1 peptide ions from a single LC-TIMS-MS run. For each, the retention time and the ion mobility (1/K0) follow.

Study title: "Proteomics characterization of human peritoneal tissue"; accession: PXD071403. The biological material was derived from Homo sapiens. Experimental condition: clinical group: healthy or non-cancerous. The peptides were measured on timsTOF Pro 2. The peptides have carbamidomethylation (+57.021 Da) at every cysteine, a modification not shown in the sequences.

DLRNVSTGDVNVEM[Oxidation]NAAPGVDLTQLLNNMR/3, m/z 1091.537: 36.4 min, 1/K0 1.040